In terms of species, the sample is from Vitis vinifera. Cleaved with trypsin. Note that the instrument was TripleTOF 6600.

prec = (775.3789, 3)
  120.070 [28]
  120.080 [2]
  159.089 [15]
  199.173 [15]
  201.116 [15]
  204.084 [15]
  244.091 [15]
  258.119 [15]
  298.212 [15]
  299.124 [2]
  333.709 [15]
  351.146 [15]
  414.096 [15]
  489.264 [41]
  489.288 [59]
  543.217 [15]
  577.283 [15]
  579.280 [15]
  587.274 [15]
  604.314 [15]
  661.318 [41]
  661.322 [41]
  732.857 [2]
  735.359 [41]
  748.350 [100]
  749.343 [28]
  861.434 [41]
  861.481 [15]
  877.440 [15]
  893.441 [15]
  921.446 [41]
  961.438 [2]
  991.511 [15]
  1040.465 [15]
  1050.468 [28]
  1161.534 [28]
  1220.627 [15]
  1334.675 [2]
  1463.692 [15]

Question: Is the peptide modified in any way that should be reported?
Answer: Yes, it carries deamidation on N17.

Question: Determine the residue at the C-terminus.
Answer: Arginine, written R.

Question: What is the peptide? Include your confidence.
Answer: KGYDISAWELGNELSGN[Deamidated]GVGTR (confidence 0.98)

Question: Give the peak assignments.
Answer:
748.35: y8
489.29: y5
661.32: y7
735.36: b7
861.43: y9
921.45: b8
749.34: y8 13C
1050.47: b9
1161.53: y12
159.09: imm. W
244.09: int(NE)
258.12: int(AW)
577.28: b5
587.27: y6-NH3
604.31: y6
893.44: a8
1220.63: b11
1463.69: b13
1334.68: b12

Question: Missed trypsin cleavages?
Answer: Missed sites: 1, after K1.